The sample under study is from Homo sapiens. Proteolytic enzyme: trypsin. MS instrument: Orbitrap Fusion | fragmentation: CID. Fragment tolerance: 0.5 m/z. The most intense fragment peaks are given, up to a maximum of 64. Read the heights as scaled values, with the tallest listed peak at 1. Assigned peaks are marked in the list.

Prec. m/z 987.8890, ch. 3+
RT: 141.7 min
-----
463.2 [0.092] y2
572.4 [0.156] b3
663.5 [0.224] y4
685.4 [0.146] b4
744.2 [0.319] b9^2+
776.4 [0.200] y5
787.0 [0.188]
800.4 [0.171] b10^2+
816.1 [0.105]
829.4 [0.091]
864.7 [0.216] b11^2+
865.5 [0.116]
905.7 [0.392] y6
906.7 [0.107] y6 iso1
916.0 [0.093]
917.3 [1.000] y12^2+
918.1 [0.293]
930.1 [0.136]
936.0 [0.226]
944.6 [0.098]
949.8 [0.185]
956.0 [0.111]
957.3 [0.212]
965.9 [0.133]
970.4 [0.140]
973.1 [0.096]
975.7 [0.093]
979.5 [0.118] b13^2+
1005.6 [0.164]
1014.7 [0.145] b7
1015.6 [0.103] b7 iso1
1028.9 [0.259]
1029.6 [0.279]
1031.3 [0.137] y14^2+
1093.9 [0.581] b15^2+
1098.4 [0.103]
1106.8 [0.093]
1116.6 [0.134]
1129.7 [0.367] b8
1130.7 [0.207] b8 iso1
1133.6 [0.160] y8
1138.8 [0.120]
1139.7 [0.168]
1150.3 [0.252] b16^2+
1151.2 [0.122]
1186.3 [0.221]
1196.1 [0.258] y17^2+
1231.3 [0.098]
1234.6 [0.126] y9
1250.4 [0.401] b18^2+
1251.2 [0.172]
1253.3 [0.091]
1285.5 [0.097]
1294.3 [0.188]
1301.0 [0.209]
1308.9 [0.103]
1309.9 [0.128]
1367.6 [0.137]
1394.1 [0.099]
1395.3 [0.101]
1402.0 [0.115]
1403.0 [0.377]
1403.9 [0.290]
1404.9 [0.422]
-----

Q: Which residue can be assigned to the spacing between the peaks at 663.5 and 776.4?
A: The two peaks differ by 112.9; this matches leucine or isoleucine (L/I), residue mass 113.1.

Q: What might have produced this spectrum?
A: (tmt)-DQVISELDK(tmt)LQTEVELAESK(tmt)
Est. probability: 99%
Other contenders: n/a

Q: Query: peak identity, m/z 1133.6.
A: At m/z 1133.6: y8, corresponding to the last 8 residues (EVELAESK), charge 1+.

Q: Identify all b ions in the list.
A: b3, b4, b7, b8, b9, b10, b11, b13, b15, b16 and b18.

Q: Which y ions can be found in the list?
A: y2, y4, y5, y6, y8, y9, y12, y14 and y17.